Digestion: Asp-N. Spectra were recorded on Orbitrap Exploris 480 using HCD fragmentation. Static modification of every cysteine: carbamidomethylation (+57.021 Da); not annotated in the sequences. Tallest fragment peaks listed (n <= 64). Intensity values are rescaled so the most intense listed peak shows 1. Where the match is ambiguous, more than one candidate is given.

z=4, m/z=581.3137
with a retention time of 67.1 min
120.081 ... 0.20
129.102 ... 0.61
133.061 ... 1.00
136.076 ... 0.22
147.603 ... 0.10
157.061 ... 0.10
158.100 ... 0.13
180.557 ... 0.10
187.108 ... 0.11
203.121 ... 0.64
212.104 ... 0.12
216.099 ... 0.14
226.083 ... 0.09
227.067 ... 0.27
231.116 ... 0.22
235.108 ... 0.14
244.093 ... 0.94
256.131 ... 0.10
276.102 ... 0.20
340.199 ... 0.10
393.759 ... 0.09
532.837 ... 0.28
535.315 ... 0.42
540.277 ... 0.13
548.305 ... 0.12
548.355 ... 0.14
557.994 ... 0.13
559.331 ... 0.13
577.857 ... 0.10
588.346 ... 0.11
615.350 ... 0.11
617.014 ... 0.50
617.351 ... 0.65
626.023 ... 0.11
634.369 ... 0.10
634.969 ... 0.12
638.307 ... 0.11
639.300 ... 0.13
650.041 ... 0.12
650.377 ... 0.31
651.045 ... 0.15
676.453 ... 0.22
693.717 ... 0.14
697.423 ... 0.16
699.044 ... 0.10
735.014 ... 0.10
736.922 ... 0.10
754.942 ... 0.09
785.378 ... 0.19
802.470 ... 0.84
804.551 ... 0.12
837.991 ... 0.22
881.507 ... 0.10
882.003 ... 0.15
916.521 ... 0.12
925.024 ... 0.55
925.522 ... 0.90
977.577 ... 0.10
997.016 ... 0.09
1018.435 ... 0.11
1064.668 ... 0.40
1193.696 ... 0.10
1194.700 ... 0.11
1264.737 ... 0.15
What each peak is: y4 (548.36); y5 +K (676.45); y6 +K (804.55); y8 +PY (1064.67); y8++ (532.84); y9 +E (1193.70); y10 +A (1264.74); y13++ +PNK (802.47); y13+++ (535.32); y14++ +A (837.99); y15++ +S (881.51); y16++ +S (925.02); y16+++ (617.01); y17+++ +V (650.04); y18+++ +M (693.72); b2 +DQ (244.09); y9-H2O++ (588.35); y16-NH3++ (916.52); b2-H2O (226.08); b2-NH3 (227.07); a2 (216.10); internal VS (187.11); internal MV-CO (203.12); internal PN (212.10); internal MV (231.12); internal SAP (256.13); internal PNK (340.20); internal PNKAE (540.28); imm. F (120.08); imm. Y (136.08); y16+++ isotope (617.35); y15++ isotope (882.00); y16++ isotope (925.52); y9 isotope (1194.70)
Best candidate: DQMVSSAPNKAEPYKKIRLF (prob. 99%)
PTMs: none | Formula: C104H168N28O30S | Theoretical neutral mass: 2321.2202 Da | Precursor error: +2.4 ppm | Matched intensity: 65% | Bonds covered: 12 of 19 | Measured neutral mass: 2321.226 Da | Peptide ends: one end was not made by the enzyme